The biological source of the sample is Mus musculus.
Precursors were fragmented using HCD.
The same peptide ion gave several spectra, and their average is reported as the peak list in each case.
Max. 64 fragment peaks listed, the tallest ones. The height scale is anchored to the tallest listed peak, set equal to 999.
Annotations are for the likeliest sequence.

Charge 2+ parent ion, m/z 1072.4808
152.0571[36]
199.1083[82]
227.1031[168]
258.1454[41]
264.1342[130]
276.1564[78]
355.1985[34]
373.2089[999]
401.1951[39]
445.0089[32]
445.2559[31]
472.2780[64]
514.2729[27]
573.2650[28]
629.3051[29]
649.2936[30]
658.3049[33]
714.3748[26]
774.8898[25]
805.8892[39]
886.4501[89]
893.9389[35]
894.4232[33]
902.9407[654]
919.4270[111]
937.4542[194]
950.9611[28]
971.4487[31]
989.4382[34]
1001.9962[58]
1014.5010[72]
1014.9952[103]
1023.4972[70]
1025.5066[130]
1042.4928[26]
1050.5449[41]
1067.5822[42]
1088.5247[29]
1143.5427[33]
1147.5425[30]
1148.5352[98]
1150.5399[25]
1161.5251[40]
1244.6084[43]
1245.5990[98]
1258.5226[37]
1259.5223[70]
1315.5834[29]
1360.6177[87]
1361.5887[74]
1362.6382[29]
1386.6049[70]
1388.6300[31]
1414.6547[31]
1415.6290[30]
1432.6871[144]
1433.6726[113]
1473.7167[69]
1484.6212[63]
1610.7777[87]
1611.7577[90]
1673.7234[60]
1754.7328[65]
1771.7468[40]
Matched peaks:
m/z 199.11: internal PE-CO
m/z 227.10: internal PE
m/z 258.15: y2-H2O
m/z 276.16: y2
m/z 355.20: y3-H2O
m/z 373.21: y3
m/z 445.26: internal PPHL
m/z 472.28: y4
m/z 629.31: b13-H3PO4^2+
m/z 805.89: y15^2+
m/z 886.45: y8
m/z 893.94: y17-H2O^2+
m/z 894.42: y17-NH3^2+
m/z 902.94: y17^2+
m/z 937.45: y18-H3PO4^2+
m/z 1023.50: prec-H3PO4^2+
m/z 1245.60: y12
m/z 1258.52: b12
m/z 1360.62: y13
m/z 1386.60: b14-H3PO4
m/z 1473.72: y14
m/z 1484.62: b14
m/z 1610.78: y15
m/z 1611.76: y15 M+1
m/z 1754.73: b17-NH3
m/z 1771.75: b17
First choice: ATS(+79.97)PPHLDGTSNPESTVPEK (confidence 98%)
Modifications: phosphorylation on S3; Elemental formula: C87H139N24O37P; Monoisotopic mass: 2142.9471 Da; Cleavages seen: 10 of 19; Taxon: Mus musculus